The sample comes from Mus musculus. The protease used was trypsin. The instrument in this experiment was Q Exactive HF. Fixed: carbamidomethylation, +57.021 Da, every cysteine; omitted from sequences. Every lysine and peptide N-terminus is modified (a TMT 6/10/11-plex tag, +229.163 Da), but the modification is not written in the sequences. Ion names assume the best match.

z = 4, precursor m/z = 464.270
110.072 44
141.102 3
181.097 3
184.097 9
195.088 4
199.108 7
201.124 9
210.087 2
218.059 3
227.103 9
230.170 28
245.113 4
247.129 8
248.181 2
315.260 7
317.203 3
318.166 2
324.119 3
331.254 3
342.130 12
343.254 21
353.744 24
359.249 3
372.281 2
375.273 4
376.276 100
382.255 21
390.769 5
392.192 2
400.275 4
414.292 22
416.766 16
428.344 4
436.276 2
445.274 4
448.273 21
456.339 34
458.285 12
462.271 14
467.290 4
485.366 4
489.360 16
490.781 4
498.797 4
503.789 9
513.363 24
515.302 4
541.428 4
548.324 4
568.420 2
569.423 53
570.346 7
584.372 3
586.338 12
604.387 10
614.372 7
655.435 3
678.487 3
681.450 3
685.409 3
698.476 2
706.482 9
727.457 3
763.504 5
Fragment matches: 376.28 = y1 +K; 489.36 = y2 +I; 604.39 = y3 +D; 343.25 = b1 +L; 456.34 = b2 +I; 569.42 = b3 +I; 706.48 = b4 +H; 353.74 = b4^2; 763.50 = b5 +G; 382.26 = b5^2; 462.27 = b6^2 +C; 359.25 = y1-17; 503.79 = b7-18^2; 315.26 = a1; 428.34 = a2; 541.43 = a3; 678.49 = a4; 181.10 = int. TP-18; 195.09 = int. HG; 199.11 = int. TP; 218.06 = int. GC; 227.10 = int. PE; 324.12 = int. PED-18; 342.13 = int. PED; 110.07 = H immonium; 230.17 = cleaved tag
Plausible peptides:
1) LIIHGCTPEDIK (very strong)
Modified residues: only the fixed ones
Calculated mass: 1853.0487 Da
Matched intensity: 65%
Cleavages seen: 9 of 11
Taxon: Mus musculus
Neutral mass: 1853.051 Da